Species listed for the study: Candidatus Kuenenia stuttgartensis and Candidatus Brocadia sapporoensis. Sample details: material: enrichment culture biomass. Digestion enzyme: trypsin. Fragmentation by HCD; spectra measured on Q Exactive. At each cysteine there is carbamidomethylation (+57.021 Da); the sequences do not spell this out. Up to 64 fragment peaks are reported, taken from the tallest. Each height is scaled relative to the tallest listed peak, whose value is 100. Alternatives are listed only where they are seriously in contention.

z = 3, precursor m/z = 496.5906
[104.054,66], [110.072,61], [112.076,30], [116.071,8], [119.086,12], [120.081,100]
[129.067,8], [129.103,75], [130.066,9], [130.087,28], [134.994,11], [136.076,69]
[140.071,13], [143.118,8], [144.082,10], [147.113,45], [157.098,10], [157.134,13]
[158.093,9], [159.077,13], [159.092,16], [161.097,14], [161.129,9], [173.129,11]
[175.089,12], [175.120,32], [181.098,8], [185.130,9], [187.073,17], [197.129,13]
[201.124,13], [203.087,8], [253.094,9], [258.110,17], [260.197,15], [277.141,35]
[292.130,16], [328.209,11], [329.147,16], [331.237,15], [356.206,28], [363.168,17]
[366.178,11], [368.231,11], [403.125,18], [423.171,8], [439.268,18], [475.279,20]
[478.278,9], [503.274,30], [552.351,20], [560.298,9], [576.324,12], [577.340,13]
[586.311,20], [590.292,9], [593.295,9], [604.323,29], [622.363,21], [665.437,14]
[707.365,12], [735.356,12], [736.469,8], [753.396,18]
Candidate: RAGAFTMMYQALK, almost certain
Formula: C66H106N18O17S2
Calculated monoisotopic mass: 1486.7425 Da
Bonds covered: 8 of 12
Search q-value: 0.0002
Source protein: DSP-PTPase phosphatase fused to NAD+ Kinase domain-containing protein (KsCSTR_01350, Q1PV06)
Location: 101-113
Neutral mass: 1486.750 Da
Stretches of unproven order: R1-A4, Y9-Q10
Assignments: 120.081 [imm. F] | 129.103 [y1-H2O] | 136.076 [imm. Y] | 104.054 [imm. M] | 147.113 [y1] | 503.274 [b5] | 604.323 [b6] | 356.206 [b4] | 130.087 [y1-NH3] | 622.363 [y5] | 475.279 [a5] | 586.311 [b6-H2O] | 753.396 [y6] | 363.168 [internal YQA] | 260.197 [y2] | 331.237 [y3] | 576.324 [a6] | 735.356 [b7] | 707.365 [a7] | 328.209 [a4] | 593.295 [y10-H2O++] | 423.171 [internal MYQ]